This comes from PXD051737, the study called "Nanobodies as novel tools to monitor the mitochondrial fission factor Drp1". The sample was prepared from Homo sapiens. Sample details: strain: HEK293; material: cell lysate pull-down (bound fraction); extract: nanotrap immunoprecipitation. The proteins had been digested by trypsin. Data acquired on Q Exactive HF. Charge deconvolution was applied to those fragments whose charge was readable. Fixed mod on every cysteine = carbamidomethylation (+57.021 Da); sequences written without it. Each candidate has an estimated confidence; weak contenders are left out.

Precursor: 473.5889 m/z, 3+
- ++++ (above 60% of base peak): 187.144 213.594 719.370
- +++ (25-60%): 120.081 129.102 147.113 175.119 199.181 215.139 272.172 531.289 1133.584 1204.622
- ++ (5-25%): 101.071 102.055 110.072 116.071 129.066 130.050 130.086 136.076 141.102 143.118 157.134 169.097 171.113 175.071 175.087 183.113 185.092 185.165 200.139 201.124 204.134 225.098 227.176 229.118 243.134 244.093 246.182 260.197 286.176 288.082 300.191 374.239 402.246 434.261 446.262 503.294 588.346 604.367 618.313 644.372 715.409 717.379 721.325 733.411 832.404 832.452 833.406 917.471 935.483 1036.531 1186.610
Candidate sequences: {"TLAPTW(ox)EELSKK": "90%"}
Mods: oxidation on W6
Formula: C64H103N15O21
Calculated monoisotopic mass: 1417.7453 Da
Intensity explained: 36%
Protein's organism: Homo sapiens
Measured neutral mass: 1417.745 Da
Residues whose order the peaks leave open: T1-L2, E8-K11
Labelled peaks: 147.113: y1 | 604.367: y5 | 733.411: y6 | 935.483: y7 | 1036.531: y8 | 1133.584: y9 | 1204.622: y10 | 215.139: b2 | 286.176: b3 | 129.102: y1-H2O | 130.086: y1-NH3 | 917.471: y7-H2O | 1186.610: y10-H2O | 187.144: a2 | 102.055: Imm-E